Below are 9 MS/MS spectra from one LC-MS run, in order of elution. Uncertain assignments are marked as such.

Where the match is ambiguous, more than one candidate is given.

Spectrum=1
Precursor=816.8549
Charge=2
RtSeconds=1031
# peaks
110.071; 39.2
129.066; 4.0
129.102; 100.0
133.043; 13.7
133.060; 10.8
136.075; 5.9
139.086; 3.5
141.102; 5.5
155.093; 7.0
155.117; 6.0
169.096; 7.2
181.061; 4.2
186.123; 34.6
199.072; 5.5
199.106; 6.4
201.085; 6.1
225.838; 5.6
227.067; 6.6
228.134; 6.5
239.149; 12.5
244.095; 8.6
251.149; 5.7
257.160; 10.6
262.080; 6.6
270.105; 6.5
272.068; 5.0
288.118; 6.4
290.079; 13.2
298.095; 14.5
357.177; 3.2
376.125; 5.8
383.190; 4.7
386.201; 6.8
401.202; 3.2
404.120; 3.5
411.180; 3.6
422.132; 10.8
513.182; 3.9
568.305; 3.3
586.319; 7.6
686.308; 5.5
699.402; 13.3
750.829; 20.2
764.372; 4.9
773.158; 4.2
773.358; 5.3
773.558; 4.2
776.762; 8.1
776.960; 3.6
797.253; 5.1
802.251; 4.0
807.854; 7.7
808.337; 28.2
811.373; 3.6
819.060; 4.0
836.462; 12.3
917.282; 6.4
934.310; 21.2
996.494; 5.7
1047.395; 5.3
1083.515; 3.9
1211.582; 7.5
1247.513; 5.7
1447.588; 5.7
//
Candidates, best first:
  GKAESLIHC(+57.02)SQC(+57.02)EN (near certain)
Modified residues: carbamidomethylation on C9 and carbamidomethylation on C12
Theoretical neutral mass: 1631.7032 Da
Mass error: -4.9 ppm
Termini: one end was not made by the enzyme
Labelled peaks:
110.071  immonium H
186.123  b2
808.337  prec-NH3 2+
934.310  y7
750.829  b13 2+
298.095  internal-HC(+57.02)
133.043  immonium C(cam)
699.402  b7
290.079  internal-C(+57.02)E
239.149  b3-H2O
836.462  b8
422.132  y3
133.060  y1
257.160  b3
244.095  y2-H2O
807.854  prec-H2O 2+
586.319  b6
1211.582  b11
169.096  b2-NH3
386.201  b4
288.118  internal-AES
917.282  y7-NH3
201.085  internal-AE
376.125  internal-C(+57.02)SQ
1247.513  y10
996.494  b9
251.149  internal-IH
1447.588  y12
686.308  b12 2+
1047.395  y8
797.253  y6
272.068  internal-C(+57.02)E-H2O
1083.515  b10
513.182  internal-HC(+57.02)SQ
411.180  internal-IHC(+57.02)
404.120  y3-H2O
568.305  b6-H2O
401.202  internal-AESL

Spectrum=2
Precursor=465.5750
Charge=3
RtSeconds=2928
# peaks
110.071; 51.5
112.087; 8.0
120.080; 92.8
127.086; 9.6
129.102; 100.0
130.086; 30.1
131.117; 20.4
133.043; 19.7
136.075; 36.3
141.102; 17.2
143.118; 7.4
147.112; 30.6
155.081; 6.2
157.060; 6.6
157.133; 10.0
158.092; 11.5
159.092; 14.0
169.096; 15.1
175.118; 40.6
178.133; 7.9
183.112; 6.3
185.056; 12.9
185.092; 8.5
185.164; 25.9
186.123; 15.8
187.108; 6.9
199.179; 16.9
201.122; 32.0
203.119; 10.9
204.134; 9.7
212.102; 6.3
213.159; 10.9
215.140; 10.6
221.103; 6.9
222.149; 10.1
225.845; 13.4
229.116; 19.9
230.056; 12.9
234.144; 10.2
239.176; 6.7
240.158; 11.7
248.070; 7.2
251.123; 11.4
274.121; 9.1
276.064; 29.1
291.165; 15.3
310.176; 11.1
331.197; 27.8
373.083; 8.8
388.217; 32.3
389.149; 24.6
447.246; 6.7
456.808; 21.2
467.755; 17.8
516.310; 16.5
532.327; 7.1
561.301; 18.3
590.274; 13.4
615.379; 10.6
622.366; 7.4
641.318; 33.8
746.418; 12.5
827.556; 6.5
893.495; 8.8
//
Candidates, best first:
  LC(+57.02)DLFMVK(+57.02)PSK (likely)
Labelled peaks:
129.102  y1-H2O
120.080  immonium F
641.318  y10 2+
147.112  y1
130.086  y1-NH3
331.197  y3
389.149  b3
133.043  immonium C(cam)
561.301  y9 2+
516.310  y4
746.418  y6
615.379  y5
234.144  y2
274.121  b2
893.495  y7
447.246  y7 2+

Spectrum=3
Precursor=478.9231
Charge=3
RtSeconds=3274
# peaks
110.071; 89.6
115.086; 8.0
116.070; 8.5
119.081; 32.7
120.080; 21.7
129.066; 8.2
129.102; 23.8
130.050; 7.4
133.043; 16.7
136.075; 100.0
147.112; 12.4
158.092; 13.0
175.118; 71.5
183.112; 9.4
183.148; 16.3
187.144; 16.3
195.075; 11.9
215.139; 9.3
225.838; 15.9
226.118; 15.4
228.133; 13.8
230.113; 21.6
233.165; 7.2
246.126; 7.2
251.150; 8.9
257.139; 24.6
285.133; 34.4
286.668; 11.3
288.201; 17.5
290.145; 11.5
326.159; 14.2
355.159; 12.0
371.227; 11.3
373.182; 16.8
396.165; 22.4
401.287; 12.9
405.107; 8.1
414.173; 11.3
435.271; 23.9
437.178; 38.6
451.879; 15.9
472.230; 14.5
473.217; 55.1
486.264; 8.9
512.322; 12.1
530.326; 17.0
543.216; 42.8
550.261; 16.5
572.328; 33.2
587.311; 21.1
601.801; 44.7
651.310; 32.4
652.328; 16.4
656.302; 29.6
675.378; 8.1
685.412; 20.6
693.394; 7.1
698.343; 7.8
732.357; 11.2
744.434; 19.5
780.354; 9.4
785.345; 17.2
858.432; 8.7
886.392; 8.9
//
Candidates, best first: unidentified

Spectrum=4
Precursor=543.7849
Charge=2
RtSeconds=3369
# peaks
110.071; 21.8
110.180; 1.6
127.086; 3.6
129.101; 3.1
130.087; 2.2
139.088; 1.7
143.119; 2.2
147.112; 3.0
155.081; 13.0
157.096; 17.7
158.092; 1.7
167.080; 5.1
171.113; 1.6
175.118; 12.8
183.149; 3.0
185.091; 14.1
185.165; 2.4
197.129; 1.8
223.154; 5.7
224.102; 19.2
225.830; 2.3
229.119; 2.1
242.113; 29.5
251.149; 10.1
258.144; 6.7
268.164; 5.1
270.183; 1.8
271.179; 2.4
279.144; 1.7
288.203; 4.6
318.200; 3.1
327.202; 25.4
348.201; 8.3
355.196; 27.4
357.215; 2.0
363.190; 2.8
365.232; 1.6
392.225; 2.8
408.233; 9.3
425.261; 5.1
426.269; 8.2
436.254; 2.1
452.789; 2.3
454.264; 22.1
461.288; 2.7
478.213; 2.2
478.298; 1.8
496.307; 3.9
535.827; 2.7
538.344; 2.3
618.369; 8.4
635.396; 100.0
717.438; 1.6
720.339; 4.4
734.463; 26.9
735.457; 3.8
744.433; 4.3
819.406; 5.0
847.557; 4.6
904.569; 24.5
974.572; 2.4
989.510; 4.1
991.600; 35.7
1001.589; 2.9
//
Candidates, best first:
  PGIVEIDSEK (very likely)
Modified residues: none
Theoretical neutral mass: 1085.5605 Da
Mass error: -4.8 ppm
Termini: one end was not made by the enzyme
Labelled peaks:
155.081  b2
258.144  y2-H2O
268.164  b3
819.406  y7
720.339  y6
989.510  y9
127.086  a2
129.101  y1-H2O
147.112  y1
363.190  y3
130.087  y1-NH3
478.213  y4

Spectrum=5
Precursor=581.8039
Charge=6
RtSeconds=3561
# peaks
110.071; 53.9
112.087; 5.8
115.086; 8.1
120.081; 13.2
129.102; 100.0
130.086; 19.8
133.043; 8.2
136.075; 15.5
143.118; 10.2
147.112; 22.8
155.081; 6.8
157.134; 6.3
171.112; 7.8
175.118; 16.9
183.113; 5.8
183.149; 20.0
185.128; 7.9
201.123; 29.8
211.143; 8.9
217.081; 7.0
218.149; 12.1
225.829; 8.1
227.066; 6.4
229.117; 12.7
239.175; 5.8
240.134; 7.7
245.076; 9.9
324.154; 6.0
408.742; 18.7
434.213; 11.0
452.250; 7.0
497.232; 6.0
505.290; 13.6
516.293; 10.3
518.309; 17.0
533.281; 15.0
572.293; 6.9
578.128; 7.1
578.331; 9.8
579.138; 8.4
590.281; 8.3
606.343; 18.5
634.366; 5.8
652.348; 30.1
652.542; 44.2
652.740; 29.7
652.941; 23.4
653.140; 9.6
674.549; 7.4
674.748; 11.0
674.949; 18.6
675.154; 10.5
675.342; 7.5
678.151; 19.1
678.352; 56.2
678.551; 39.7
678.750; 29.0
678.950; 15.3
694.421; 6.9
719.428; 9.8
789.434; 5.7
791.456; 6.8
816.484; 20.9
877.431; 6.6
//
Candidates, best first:
  VENEAEKDLQC(+57.02)HAPVRLDLPPEKPLTSSLAK selected as M+1 (likely)
  VEN(+0.98)EAEKDLQC(+57.02)HAPVRLDLPPEKPLTSSLAK (long shot)
  VENEAEKDLQ(+0.98)C(+57.02)HAPVRLDLPPEKPLTSSLAK (long shot)
The 1 Da shift has two readings: isotope or deamidation.
Labelled peaks (top candidate):
129.102  y1-H2O
110.071  immonium H
201.123  a2
147.112  y1
816.484  y8
130.086  y1-NH3
408.742  y8 2+
606.343  y6
229.117  b2
218.149  y2
719.428  y7
133.043  immonium C(cam)
452.250  internal-PPEK
694.421  internal-PVRLDL
324.154  internal-PPE
634.366  y12 2+
112.087  immonium R-NH3

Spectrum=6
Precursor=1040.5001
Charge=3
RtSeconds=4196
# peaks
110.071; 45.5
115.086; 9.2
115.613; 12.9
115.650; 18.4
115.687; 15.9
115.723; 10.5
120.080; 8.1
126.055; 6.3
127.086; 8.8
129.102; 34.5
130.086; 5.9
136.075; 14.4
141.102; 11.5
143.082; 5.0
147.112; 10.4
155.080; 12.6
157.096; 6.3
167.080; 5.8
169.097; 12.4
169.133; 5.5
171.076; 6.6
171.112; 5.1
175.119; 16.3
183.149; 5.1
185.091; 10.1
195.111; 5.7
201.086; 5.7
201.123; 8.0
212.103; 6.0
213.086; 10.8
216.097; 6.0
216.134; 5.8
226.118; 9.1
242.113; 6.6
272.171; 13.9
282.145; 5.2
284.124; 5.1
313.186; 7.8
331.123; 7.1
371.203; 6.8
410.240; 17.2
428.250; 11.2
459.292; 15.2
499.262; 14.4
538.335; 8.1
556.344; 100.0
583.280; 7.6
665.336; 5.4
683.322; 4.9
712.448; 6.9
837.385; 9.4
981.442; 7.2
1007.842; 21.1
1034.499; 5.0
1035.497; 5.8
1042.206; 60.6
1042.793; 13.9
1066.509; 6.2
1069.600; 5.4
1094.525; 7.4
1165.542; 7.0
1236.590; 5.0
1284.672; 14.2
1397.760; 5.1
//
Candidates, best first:
  VDRQPS(+79.97)GDSGLAAETSAISQDLEGVPPSKK (likely)
  VDRQPSGDS(+79.97)GLAAETSAISQDLEGVPPSKK (long shot)
Too few site-determining ions to place the modification firmly.
Labelled peaks (top candidate):
556.344  y5
129.102  y1-H2O
1007.842  prec-H3PO4 3+
410.240  internal-PPSK
459.292  y4
499.262  b4
1284.672  y12
147.112  y1
837.385  b8-H3PO4
538.335  y5-H2O
313.186  internal-PSK
583.280  b12-H3PO4 2+
1094.525  b11-H3PO4
981.442  b10-H3PO4
331.123  internal-SQD
371.203  b3
130.086  y1-NH3
665.336  b6-H3PO4
282.145  internal-PPS
1397.760  y13
1236.590  b13-H3PO4
1034.499  prec-H2O 3+
683.322  b14-H3PO4 2+

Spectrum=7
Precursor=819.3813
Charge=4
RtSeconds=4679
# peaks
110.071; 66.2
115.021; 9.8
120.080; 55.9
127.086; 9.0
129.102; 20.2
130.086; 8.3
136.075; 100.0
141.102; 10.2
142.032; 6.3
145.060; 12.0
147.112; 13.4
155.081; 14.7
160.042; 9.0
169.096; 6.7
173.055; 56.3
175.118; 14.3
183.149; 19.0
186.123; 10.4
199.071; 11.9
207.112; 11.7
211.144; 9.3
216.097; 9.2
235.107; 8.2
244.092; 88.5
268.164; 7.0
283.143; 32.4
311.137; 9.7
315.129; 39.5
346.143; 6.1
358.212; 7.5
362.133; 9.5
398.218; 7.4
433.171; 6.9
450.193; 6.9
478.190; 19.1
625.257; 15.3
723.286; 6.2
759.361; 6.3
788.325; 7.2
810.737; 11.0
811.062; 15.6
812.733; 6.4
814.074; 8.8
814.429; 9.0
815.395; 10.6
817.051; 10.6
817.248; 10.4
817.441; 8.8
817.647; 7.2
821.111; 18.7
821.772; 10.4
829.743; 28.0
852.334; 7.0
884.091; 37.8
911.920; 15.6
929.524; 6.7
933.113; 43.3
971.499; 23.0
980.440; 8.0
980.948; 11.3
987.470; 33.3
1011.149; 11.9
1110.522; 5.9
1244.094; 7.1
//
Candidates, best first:
  DGAAYFYGPIFIHPEETEHEPTK(+57.02)MFYK (long shot)
  DGAAYFYGPIFIHPEETEHEPTKM(+57.02)FYK (long shot)
Too few site-determining ions to place the modification firmly.
Labelled peaks (top candidate):
136.075  immonium Y
244.092  b3
110.071  immonium H
173.055  b2
120.080  immonium F
933.113  y22 3+
315.129  b4
884.091  y21 3+
987.470  y23 3+
283.143  internal-YF-CO
829.743  y20 3+
971.499  y7
129.102  y1-H2O
478.190  b5
183.149  internal-PI-CO
911.920  y14 2+
625.257  b6
155.081  internal-GP
147.112  y1
145.060  a2
1011.149  y24 3+
207.112  internal-AY-CO
980.948  y15 2+ M+1
810.737  y19 3+
311.137  internal-YF
211.144  internal-PI
216.097  a3
127.086  internal-GP-CO
130.086  y1-NH3
235.107  internal-AY
980.440  y15 2+
358.212  internal-PIF
398.218  internal-FIH
788.325  b7
1244.094  y20 2+
268.164  internal-GPI
1110.522  y17 2+

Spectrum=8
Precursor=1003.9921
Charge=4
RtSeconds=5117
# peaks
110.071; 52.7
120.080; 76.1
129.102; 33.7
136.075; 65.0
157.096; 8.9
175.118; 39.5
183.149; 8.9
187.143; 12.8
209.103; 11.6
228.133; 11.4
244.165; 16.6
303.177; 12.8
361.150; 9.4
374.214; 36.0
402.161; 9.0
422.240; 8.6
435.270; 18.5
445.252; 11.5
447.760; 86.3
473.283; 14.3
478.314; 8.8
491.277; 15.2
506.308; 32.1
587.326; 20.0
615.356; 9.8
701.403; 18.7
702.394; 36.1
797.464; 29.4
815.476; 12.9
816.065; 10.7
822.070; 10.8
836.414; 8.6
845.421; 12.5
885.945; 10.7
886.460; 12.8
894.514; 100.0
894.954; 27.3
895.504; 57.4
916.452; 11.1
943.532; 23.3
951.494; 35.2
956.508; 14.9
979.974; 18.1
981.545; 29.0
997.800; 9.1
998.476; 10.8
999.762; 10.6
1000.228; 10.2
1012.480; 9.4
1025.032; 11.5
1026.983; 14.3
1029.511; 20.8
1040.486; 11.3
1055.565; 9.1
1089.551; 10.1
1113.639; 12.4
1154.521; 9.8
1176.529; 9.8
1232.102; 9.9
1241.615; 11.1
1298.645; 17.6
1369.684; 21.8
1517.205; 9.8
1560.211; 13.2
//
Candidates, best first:
  ALIHAPPQRPQDDYSVLFEDTSYAD(-18.01)GYSPPLNVAQR (long shot)
Labelled peaks:
894.514  y8
447.760  y8 2+
120.080  immonium F
136.075  immonium Y
110.071  immonium H
175.118  y1
374.214  y3
951.494  b17 2+
506.308  b5
797.464  y7
981.545  y9
894.954  b16 2+
1369.684  y13
587.326  y5
435.270  b4
1298.645  y12
491.277  y9 2+
473.283  y4
1560.211  b28 2+
303.177  y2
845.421  b15 2+
209.103  internal-HA
1025.032  b18 2+
228.133  internal-LN
1040.486  b28 3+
885.945  b16-H2O 2+
1089.551  b19 2+
1232.102  b22-H2O 2+
478.314  a5
422.240  internal-PPLN
836.414  b15-H2O 2+

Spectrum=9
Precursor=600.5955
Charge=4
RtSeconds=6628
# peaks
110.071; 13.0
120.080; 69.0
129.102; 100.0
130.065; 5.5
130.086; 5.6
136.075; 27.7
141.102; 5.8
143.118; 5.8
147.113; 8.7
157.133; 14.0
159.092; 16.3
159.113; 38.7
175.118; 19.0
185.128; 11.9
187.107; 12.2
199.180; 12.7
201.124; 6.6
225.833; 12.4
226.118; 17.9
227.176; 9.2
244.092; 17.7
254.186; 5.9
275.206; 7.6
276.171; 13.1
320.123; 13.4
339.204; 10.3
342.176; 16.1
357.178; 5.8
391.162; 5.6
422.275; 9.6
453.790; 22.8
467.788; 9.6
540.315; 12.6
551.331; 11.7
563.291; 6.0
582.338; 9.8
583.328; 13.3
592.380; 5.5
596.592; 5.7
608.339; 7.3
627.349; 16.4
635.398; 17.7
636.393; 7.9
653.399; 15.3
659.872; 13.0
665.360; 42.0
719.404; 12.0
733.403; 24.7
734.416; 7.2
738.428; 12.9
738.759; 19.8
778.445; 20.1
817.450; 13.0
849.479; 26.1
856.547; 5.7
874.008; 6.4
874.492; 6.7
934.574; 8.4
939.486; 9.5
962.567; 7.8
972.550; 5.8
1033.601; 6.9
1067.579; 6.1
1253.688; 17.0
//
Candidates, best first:
  SVKPQILS(-18.01)VFGDIALAIGGEFKK (very likely)
Modified residues: dehydration on S8
Theoretical neutral mass: 2398.3624 Da
Mass error: -4.0 ppm
Labelled peaks:
129.102  y1-H2O
120.080  immonium F
665.360  y6
159.113  a2
849.479  y8
733.403  y14 2+
778.445  y7
738.759  y21 3+ M+1
226.118  internal-PQ
244.092  internal-GGE
1253.688  b12
627.349  b12 2+
653.399  b6
157.133  internal-IA-CO
320.123  internal-FGD
276.171  internal-FK
659.872  y13 2+
817.450  y16 2+
738.428  y21 3+
199.180  internal-IL-CO
540.315  b5
187.107  b2
719.404  b14 2+
185.128  internal-IA
339.204  internal-PQI
467.788  b9 2+
422.275  y3
227.176  internal-IL
147.113  y1
934.574  b9
962.567  y9
275.206  y2
608.339  y5
1033.601  y10
357.178  internal-GDIA
391.162  internal-GGEF
130.086  y1-NH3

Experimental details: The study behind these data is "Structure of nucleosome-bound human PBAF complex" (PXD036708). Species: Homo sapiens. PBAF (expressed in Expi293F cells) mixed 1:1 with acetylated nucleosome plus ADP-BeF3, cross-linked with DSS, acetone precipitated, reduced, alkylated, trypsin digested, C18 desalted; EASY-nLC, Q Exactive DDA, pLink2 analysis. The protein sample was treated with trypsin for digestion. Acquisition: HCD on Q Exactive.